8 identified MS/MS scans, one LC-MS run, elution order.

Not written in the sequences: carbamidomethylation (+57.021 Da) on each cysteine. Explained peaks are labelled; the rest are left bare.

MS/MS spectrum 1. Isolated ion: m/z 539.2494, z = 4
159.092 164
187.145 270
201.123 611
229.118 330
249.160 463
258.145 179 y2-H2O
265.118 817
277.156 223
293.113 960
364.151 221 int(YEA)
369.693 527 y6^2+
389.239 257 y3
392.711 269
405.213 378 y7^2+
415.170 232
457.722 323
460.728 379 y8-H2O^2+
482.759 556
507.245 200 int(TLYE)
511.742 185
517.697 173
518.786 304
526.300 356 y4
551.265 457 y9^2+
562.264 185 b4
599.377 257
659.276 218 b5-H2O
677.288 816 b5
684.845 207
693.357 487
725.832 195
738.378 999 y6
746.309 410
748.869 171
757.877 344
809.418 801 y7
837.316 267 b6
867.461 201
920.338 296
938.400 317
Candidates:
  ERFEDCTLYEAPDHLEK at M+2 - very strong
Theoretical neutral mass: 2150.9579 Da | Neutral mass: 2152.968 Da (M+2 peak)

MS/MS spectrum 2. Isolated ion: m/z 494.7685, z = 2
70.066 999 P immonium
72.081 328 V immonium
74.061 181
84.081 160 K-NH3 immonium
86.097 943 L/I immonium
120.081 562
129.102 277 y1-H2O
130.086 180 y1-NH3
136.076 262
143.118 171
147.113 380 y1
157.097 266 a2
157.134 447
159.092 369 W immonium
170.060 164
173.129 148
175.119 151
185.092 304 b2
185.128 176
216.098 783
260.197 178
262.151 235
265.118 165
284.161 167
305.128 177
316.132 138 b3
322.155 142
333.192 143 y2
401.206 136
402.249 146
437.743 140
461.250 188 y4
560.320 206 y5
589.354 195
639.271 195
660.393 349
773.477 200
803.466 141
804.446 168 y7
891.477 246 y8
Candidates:
  PSMIVGAWK - very strong
Theoretical neutral mass: 987.5212 Da | Error: +1.3 ppm | Neutral mass: 987.522 Da

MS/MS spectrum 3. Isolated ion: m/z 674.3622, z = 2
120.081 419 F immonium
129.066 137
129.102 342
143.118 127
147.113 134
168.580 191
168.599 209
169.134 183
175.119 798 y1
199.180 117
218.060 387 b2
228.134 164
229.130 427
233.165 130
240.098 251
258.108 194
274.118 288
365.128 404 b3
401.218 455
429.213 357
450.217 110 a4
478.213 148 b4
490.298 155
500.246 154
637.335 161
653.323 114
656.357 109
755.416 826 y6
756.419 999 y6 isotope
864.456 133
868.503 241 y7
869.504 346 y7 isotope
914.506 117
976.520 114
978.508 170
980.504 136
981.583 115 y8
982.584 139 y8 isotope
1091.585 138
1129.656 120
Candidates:
  GCFILPQNIQR at M+2 - very strong
Theoretical neutral mass: 1344.6972 Da | Neutral mass: 1346.710 Da (M+2 peak)

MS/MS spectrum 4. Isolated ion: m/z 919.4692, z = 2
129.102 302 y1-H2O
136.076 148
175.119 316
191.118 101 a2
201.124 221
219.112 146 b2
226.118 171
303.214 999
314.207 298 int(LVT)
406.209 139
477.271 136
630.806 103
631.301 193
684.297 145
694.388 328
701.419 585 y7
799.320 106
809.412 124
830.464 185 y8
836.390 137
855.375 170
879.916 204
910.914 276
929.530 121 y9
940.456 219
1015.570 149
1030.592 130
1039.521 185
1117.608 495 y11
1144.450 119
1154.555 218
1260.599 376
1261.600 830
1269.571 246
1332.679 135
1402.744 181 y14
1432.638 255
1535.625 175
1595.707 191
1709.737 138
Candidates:
  FASEN[+0.9840]GISTVEPGSLVTK at M+1 - strong
Theoretical neutral mass: 1835.9153 Da | Neutral mass: 1836.924 Da (M+1 peak)

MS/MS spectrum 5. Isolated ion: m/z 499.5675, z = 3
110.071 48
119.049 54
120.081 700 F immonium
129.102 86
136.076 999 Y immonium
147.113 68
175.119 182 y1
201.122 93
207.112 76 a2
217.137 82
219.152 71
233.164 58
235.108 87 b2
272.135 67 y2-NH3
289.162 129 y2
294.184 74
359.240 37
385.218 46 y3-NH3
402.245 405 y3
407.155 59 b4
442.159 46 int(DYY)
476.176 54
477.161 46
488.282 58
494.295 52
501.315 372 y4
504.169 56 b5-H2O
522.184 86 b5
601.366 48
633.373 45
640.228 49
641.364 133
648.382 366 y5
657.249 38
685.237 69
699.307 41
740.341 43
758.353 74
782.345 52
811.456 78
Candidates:
  YAGDDYYFVINR at M+1 - very strong
Theoretical neutral mass: 1494.6779 Da | Neutral mass: 1495.681 Da (M+1 peak)

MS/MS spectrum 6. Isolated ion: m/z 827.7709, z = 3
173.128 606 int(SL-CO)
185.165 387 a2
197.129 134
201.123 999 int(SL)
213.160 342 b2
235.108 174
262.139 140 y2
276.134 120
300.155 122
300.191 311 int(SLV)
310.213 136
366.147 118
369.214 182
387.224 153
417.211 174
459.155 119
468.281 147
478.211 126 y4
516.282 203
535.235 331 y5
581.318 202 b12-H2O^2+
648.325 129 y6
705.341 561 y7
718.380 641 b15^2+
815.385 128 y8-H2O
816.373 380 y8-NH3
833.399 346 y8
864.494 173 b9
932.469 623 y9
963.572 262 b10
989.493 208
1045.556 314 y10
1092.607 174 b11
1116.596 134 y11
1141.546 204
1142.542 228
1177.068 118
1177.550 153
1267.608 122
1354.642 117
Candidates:
  LVAAATHSLVESANALVQGLGSEDK at M+1 - very strong
Theoretical neutral mass: 2479.2918 Da | Neutral mass: 2480.291 Da (M+1 peak)

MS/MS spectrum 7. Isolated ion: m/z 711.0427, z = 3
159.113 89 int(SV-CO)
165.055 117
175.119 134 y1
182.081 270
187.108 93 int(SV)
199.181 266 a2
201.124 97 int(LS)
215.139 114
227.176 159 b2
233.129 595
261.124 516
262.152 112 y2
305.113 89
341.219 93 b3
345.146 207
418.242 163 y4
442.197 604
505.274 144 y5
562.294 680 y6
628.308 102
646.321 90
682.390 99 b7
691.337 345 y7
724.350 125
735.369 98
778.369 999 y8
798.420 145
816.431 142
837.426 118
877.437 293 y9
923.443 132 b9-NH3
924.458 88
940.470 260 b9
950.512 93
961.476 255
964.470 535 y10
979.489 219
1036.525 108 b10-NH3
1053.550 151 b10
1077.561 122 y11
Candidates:
  LLNAGNVEELLSVSEGSGVSR at M+1 - very strong
Theoretical neutral mass: 2129.0964 Da | Neutral mass: 2130.106 Da (M+1 peak)

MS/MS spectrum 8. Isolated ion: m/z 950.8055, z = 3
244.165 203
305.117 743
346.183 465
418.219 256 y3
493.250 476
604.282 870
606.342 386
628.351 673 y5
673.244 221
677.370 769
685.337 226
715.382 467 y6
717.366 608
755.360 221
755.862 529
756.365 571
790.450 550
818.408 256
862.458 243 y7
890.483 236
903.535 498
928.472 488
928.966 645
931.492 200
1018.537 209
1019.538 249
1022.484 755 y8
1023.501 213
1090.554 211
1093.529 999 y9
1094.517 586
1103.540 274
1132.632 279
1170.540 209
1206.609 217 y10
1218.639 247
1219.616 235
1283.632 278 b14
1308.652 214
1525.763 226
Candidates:
  SGSLSPLN[+0.9840]GGLDALMQTLACFSPIGWR at M+1 - strong
Theoretical neutral mass: 2848.3888 Da | Neutral mass: 2849.395 Da (M+1 peak)

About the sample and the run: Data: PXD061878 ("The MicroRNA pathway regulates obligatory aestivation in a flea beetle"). The sample originates from Psylliodes chrysocephalus. The sample: material: whole body, adult females (pool of 4). Protein digestion was performed with trypsin. Fragment spectra were generated by HCD and measured on Q Exactive.